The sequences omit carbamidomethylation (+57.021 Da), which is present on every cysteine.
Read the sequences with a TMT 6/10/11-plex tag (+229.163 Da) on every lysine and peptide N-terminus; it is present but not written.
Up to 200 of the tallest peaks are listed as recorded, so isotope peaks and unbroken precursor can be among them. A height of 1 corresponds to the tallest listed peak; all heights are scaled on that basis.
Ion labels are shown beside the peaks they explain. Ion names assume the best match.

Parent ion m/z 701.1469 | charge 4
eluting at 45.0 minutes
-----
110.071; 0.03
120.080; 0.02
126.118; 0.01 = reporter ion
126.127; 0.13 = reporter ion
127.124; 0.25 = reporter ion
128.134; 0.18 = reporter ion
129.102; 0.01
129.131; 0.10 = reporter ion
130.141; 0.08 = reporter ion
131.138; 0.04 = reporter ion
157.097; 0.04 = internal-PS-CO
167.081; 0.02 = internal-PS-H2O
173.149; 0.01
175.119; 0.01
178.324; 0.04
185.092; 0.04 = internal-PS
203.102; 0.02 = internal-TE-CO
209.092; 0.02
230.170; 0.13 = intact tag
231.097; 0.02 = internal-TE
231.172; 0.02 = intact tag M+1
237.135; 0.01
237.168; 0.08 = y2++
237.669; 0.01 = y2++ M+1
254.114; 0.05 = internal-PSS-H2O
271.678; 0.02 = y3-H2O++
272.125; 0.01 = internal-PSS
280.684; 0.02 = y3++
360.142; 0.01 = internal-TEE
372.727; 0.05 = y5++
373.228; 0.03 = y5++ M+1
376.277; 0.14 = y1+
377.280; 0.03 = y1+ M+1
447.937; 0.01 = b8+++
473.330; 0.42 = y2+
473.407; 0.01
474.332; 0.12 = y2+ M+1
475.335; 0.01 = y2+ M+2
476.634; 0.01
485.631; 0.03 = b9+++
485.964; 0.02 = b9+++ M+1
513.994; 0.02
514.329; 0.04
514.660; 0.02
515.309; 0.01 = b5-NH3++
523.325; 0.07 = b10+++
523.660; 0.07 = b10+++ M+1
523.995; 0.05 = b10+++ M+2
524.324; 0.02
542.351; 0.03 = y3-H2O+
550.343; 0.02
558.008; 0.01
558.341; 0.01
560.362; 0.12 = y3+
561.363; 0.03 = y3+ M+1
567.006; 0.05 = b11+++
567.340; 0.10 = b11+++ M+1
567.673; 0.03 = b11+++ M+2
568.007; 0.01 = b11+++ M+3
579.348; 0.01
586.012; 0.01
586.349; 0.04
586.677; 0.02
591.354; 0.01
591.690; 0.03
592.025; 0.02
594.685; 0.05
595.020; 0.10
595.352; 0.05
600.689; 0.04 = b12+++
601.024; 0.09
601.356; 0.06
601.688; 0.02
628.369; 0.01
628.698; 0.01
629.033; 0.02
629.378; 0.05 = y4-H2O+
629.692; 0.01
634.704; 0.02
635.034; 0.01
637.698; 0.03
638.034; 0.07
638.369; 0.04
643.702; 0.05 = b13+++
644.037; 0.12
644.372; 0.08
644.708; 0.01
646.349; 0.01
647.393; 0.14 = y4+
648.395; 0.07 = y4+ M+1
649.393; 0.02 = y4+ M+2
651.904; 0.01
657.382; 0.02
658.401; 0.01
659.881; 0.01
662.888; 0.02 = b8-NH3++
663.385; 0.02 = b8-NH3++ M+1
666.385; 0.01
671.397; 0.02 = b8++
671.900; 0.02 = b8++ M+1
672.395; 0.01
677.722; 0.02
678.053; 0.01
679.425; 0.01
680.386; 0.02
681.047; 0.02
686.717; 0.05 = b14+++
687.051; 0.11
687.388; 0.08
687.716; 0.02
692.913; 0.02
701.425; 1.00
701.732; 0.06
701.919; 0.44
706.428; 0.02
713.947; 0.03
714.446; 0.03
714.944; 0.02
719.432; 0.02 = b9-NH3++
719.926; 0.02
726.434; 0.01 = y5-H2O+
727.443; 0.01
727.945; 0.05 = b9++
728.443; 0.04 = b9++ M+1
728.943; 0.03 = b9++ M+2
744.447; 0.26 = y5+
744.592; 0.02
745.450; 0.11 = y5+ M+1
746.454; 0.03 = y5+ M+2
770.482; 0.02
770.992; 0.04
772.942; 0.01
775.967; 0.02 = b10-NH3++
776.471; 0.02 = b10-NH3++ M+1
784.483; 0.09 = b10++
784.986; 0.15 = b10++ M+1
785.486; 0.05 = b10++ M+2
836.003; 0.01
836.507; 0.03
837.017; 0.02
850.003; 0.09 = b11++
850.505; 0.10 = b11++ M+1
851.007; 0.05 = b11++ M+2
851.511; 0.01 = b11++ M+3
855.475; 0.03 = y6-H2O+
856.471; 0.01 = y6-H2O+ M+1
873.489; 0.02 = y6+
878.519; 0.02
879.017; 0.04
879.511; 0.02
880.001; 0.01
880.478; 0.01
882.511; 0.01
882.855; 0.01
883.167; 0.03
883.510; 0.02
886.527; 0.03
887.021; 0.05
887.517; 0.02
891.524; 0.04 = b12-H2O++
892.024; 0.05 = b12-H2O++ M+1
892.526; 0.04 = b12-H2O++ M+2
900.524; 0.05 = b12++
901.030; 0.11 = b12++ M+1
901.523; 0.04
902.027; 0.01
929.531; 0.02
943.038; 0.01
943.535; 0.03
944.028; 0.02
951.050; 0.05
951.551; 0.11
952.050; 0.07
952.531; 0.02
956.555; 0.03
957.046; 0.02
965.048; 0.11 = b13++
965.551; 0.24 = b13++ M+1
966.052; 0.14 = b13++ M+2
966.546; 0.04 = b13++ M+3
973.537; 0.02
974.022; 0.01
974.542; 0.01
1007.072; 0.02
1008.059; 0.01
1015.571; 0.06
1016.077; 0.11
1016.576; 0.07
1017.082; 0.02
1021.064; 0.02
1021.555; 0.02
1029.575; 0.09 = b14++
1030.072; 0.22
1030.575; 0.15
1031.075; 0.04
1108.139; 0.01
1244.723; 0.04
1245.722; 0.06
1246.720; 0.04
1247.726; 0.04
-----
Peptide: SKSERPPTILMTEEPSSPK, 99%
PTMs: only the fixed ones | Precursor mass error: -1.0 ppm | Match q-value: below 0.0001 | Protein match: F-actin-uncapping protein LRRC16A (CARMIL1, Q5VZK9) | Location: 1078-1096 | Neutral mass: 2800.558 Da | Residues the ladder does not order: S1-T8

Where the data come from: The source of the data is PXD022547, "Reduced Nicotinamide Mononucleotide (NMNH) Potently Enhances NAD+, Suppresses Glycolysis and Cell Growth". Organism of origin: Homo sapiens. Sample details: material: cultured cells. The protease here was trypsin. The fragmentation method was HCD, and the measurements were made on Orbitrap Fusion Lumos.